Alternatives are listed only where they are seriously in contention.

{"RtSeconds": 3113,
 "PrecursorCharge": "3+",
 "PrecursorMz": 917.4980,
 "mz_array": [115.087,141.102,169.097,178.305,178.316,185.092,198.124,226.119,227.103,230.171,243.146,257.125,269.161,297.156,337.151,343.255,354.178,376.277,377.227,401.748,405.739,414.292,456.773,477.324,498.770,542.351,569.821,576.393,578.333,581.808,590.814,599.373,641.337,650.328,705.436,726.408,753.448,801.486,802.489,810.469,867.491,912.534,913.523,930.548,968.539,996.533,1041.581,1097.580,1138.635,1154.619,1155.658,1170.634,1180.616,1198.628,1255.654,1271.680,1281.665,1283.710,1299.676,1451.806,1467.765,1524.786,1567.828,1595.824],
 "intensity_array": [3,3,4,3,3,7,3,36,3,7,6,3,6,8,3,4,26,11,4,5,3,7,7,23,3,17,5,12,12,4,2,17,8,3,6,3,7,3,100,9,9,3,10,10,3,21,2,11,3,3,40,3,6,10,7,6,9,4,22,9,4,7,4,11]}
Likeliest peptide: [+229.1629]-LAQGPGGGETTTPAGAPQQPEVTK[+229.1629]
Est. probability: 99%
Elemental formula: C113[13C]8H198N30[15N]2O40 | Explained intensity: 88% | Bonds covered: 20 of 23 | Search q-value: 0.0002 | Species: Arabidopsis thaliana | Neutral mass: 2749.472 Da | Residues the ladder does not order: P5-G6, P13-A14, P17-Q18
Fragment ions: 376.277: y1 +K[+229.1629] | 477.324: y2 +T | 576.393: y3 +V | 705.436: y4 +E | 802.489: y5 +P | 401.748: y5++ | 930.548: y6 +Q | 1155.658: y8 +PQ | 578.333: y8++ | 1283.710: y10 +GA | 1451.806: y12 +PA | 726.408: y12++ | 343.255: b1 +[+229.1629]-L | 414.292: b2 +A | 542.351: b3 +Q | 599.373: b4 +G | 753.448: b6 +PG | 810.469: b7 +G | 867.491: b8 +G | 996.533: b9 +E | 1097.580: b10 +T | 1198.628: b11 +T | 1299.676: b12 +T | 1467.765: b14 +PA | 1524.786: b15 +G | 1595.824: b16 +A | 912.534: y6-H2O | 913.523: y6-NH3 | 456.773: y6-H2O++ | 1041.581: y7-NH3 | 1138.635: y8-NH3 | 569.821: y8-NH3++ | 1180.616: b11-H2O | 1281.665: b12-H2O | 968.539: a9 | 1170.634: a11 | 1271.680: a12 | 1567.828: a16 | 141.102: internal PA-CO | 169.097: internal PA | 198.124: internal PQ-CO | 226.119: internal PQ | 227.103: internal PE | 257.125: internal QQ | 297.156: internal APQ | 354.178: internal PQQ | 230.171: cleaved tag

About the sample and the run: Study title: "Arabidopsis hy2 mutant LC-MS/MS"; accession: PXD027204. The analysed material came from Arabidopsis thaliana. The sample: strain: Col-4; material: seedlings; genotype: wild type; medium: half-strength Murashige and Skoog, 1% sucrose, agar; fraction: 5. Proteins were subjected to digestion with trypsin. Spectra were acquired by HCD fragmentation; the instrument was Orbitrap Fusion Lumos.